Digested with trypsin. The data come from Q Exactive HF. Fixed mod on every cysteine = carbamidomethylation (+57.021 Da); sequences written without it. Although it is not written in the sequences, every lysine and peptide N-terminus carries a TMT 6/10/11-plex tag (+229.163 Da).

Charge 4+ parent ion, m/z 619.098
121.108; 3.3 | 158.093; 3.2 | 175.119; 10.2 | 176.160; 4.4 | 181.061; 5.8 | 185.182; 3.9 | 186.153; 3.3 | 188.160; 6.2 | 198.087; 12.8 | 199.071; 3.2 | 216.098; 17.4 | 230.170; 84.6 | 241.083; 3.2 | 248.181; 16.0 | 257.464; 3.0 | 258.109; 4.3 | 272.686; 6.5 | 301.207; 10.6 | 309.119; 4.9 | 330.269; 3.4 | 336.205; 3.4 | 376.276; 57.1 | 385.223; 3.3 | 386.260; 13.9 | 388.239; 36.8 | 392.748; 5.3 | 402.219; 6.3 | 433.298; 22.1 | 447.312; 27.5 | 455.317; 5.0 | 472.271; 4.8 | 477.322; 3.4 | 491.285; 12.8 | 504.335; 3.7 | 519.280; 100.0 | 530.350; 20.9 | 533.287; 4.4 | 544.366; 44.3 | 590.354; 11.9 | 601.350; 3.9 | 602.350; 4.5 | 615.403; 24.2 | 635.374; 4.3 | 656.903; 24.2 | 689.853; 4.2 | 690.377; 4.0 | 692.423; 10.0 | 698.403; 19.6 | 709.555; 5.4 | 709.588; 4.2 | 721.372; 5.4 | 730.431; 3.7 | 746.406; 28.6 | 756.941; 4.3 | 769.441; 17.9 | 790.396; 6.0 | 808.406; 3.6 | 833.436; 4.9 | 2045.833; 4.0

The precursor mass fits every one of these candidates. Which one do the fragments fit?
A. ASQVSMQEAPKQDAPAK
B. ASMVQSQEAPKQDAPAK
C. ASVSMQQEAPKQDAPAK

Option B, ASMVQSQEAPKQDAPAK. Matches among the b and y ions: 12 for A, 14 for B and 12 for C.

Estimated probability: 0.99
Marked peaks:
ion	m/z
y1 +K	376.276
y2 +A	447.312
y3 +P	544.366
y3^2	272.686
y4 +A	615.403
y5 +D	730.431
y8^2 +PKQ	656.903
y9^2 +A	692.423
y10^2 +E	756.941
b1 +A	301.207
b2 +S	388.239
b3 +M	519.280
b5 +VQ	746.406
b6 +S	833.436
a3	491.285
int. QS-18	198.087
int. QS	216.098
int. QE	258.109
int. PK	455.317
int. KQD	601.350
int. PKQD	698.403
int. PKQDA	769.441
tag ion	230.170